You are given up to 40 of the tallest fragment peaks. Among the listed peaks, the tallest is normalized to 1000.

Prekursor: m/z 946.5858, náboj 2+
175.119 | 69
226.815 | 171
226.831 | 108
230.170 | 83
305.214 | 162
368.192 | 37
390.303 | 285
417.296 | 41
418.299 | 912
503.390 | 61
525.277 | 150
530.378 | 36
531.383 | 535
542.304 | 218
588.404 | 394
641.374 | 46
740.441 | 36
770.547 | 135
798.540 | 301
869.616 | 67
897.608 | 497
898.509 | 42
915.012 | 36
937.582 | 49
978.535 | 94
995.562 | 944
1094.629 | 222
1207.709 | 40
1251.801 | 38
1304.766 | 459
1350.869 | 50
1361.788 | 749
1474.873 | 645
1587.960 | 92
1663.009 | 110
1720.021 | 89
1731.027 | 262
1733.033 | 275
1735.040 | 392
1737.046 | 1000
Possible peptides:
1) (tmtpro)-LLGPIVPGTVVPNGVR (confidence 0.99)
Mods: a TMTpro tag on the N-terminus
Formula: C81[13C]7H151N21[15N]2O22
Theoretical neutral mass: 1891.1580 Da
Precursor mass error: -0.5 ppm
Neutral mass: 1891.157 Da
Residues whose order the peaks leave open: G8-T9, P12-V15
Peak identities:
y_10	995.56
b_1	418.30
y_14	1361.79
y_15	1474.87
b_2	531.38
b_6	897.61
y_13	1304.77
b_3	588.40
b_5	798.54
a_1	390.30
y_11	1094.63
y_5	542.30
tag ion	305.21
y_5-17	525.28
a_5	770.55
y_10-17	978.54
y_1	175.12
a_6	869.62
a_2	503.39
b_11	1350.87
precursor-18^2	937.58
y_6	641.37
y_9	898.51
y_12	1207.71
b_10	1251.80
VPNG internal	368.19
y_7	740.44

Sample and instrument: The protease here was trypsin. Instrument for these spectra: Orbitrap Fusion Lumos.